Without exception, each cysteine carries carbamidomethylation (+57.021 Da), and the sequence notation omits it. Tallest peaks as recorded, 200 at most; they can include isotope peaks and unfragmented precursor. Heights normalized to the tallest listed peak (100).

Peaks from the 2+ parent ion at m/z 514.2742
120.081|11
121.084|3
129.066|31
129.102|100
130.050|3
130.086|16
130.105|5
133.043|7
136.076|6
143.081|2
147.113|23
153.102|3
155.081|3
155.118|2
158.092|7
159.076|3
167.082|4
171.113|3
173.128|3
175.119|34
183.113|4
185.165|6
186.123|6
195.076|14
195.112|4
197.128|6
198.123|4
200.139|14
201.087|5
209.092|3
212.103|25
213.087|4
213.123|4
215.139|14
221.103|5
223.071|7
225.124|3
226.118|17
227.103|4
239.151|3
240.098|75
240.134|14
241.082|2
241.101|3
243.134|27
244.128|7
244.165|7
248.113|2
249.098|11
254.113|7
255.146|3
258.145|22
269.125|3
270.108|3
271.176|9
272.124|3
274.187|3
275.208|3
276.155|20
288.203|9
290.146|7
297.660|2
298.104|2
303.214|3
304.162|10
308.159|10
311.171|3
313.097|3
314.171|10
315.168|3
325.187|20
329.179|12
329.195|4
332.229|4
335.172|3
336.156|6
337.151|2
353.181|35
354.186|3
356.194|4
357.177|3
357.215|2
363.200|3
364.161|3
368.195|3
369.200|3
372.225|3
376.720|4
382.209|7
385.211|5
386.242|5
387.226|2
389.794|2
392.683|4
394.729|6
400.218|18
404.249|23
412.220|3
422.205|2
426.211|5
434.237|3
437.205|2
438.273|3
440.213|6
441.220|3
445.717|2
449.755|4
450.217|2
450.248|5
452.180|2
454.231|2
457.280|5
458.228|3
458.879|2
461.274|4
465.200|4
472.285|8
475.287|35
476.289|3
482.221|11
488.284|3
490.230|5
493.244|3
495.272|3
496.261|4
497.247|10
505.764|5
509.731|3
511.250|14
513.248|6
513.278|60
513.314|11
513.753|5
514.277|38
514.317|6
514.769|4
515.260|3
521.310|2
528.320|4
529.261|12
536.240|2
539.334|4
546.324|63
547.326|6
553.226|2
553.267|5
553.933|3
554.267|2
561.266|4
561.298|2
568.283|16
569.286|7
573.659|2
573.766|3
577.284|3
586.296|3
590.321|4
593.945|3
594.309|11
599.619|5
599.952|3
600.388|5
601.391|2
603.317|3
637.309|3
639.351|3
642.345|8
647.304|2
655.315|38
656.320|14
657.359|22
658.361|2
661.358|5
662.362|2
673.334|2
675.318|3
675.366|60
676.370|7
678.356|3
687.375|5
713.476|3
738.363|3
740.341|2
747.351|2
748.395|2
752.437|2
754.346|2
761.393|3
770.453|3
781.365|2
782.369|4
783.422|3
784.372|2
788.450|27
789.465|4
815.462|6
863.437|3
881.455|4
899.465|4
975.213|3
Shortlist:
#1 (-17.03)-QQLEAAKEK | near certain
Modified residues: cyclisation to pyroglutamate on the N-terminus; Molecular formula: C44H74N12O16; Precursor mass error: -0.7 ppm; Cleavages seen: 7 of 8; Protein: Ankyrin repeat and MYND domain-containing protein 2 (ANKMY2, Q8IV38); Species: Homo sapiens; Observed mass: 1026.534 Da
Matched peaks: 129.102 -> y1-H2O, 130.086 -> y1-NH3, 130.105 -> y1-H2O iso1, 143.081 -> AA internal, 147.113 -> y1, 200.139 -> AK internal, 201.087 -> EA internal, 212.103 -> a2, 215.139 -> LE-CO internal, 223.071 -> b2-NH3, 225.124 -> LE-H2O internal, 240.098 -> b2, 241.101 -> b2 iso1, 243.134 -> LE internal, 254.113 -> EAA-H2O internal, 258.145 -> y2-H2O, 271.176 -> AAK internal, 272.124 -> EAA internal, 276.155 -> y2, 314.171 -> LEA internal, 325.187 -> a3, 329.179 -> y6-H2O²⁺, 335.172 -> b3-H2O, 336.156 -> b3-NH3, 353.181 -> b3, 354.186 -> b3 iso1, 385.211 -> LEAA internal, 386.242 -> y3-H2O, 387.226 -> y3-NH3, 394.729 -> y7²⁺, 400.218 -> EAAK internal, 404.249 -> y3, 449.755 -> y8-H2O²⁺, 450.248 -> y8-NH3²⁺, 454.231 -> a4, 457.280 -> y4-H2O, 465.200 -> b4-NH3, 475.287 -> y4, 476.289 -> y4 iso1, 482.221 -> b4, 505.764 -> parent-NH3²⁺, 514.277 -> parent²⁺, 536.240 -> b5-NH3, 546.324 -> y5, 547.326 -> y5 iso1, 553.267 -> b5, 554.267 -> b5 iso1, 657.359 -> y6-H2O, 658.361 -> y6-H2O iso1, 675.366 -> y6, 676.370 -> y6 iso1, 788.450 -> y7

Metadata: The sample under study is from Homo sapiens. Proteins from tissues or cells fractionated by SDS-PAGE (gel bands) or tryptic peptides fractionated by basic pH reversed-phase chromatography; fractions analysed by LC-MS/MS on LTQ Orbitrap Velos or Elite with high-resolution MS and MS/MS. Conditions of this sample: clinical group: histologically normal; time: fetal; material: gut; extract: basic reversed-phase peptide fractionation; method: basic reversed-phase fractionation, LTQ Orbitrap Elite; fraction: 03. The sample was digested using trypsin. The data were collected using HCD fragmentation.